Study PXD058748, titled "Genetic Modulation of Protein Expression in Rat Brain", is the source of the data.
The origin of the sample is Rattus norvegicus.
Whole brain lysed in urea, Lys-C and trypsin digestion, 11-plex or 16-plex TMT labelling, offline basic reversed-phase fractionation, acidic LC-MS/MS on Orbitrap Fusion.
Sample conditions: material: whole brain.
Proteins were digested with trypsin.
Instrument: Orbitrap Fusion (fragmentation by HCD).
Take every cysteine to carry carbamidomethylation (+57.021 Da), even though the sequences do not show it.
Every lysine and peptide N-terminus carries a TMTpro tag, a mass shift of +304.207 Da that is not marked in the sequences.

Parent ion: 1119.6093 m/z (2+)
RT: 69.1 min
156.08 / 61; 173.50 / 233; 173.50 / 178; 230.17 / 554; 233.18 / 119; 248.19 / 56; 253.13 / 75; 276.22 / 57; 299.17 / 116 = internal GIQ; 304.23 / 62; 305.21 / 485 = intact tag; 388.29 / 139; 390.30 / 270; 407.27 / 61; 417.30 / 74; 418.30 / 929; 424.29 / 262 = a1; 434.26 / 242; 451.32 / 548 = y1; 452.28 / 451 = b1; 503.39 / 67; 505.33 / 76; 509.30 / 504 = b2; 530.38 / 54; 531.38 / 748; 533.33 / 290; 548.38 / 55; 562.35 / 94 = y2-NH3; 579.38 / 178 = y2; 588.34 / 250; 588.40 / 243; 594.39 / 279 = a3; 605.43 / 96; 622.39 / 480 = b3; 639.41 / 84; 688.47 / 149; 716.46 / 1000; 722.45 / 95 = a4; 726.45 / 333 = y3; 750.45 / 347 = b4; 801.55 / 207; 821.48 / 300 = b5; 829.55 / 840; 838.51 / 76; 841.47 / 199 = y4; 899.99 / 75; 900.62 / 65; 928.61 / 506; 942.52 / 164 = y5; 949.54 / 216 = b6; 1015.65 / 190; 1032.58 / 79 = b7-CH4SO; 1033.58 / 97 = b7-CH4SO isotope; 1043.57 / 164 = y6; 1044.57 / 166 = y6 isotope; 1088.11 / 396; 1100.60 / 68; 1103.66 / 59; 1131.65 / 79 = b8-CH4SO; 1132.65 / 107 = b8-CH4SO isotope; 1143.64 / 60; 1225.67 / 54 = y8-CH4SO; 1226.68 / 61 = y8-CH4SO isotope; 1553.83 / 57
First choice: FGIQAQM(ox)VTTDFQK
Match confidence: secure, 99%
Elemental formula: C88[13C]14H162N20[15N]4O29S; Theoretical neutral mass: 2237.2011 Da; Precursor mass error: +1.3 ppm; Share of listed intensity explained: 40%; Cleavages seen: 12 of 13; Residues whose order the peaks leave open: M7-V8